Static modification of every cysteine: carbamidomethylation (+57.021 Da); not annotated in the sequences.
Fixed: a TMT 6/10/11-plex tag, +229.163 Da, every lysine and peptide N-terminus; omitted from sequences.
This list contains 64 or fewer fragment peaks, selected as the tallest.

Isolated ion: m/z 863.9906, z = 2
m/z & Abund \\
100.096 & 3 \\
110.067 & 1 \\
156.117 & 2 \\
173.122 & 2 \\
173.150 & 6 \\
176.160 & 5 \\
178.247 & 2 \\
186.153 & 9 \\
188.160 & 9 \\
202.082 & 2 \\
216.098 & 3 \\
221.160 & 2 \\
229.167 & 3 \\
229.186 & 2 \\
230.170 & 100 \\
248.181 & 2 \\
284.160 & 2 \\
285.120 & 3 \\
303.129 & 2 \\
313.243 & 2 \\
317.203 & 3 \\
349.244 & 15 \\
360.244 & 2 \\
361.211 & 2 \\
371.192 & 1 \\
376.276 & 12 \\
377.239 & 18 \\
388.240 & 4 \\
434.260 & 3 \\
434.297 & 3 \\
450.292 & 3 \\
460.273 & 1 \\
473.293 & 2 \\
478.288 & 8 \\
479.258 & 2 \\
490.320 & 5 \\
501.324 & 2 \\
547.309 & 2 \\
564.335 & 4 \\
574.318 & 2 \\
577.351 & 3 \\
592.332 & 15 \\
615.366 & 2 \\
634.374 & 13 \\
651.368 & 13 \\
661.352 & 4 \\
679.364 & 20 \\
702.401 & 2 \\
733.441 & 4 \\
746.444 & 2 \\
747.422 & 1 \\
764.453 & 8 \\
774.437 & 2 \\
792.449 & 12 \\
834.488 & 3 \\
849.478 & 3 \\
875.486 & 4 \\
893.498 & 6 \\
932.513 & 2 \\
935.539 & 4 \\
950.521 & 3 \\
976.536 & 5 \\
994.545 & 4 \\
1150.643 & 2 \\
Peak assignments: 376.276 is y1 +K, 490.320 is y2 +N, 577.351 is y3 +S, 634.374 is y4 +G, 733.441 is y5 +V, 834.488 is y6 +T, 935.539 is y7 +T, 377.239 is b1 +F, 478.288 is b2 +T, 592.332 is b3 +N, 679.364 is b4 +S, 792.449 is b5 +L, 893.498 is b6 +T, 994.545 is b7 +T, 1150.643 is b9 +VG, 473.293 is y2-17, 460.273 is b2-18, 574.318 is b3-18, 661.352 is b4-18, 774.437 is b5-18, 875.486 is b6-18, 976.536 is b7-18, 349.244 is a1, 450.292 is a2, 564.335 is a3, 651.368 is a4, 764.453 is a5, 202.082 is internal-NS, 216.098 is internal-TN, 285.120 is internal-TNS-18, 303.129 is internal-TNS, 230.170 is intact tag
Rank 1: FTNSLTTVGSNK (high, 99%)
Bond coverage: 11 of 11
Observed mass: 1725.967 Da

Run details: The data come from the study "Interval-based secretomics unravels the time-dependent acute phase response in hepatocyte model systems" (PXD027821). Source organism: Homo sapiens. Conditions of this sample: material: secretome (cell culture supernatant). The protease here was trypsin. The spectra were recorded on Q Exactive.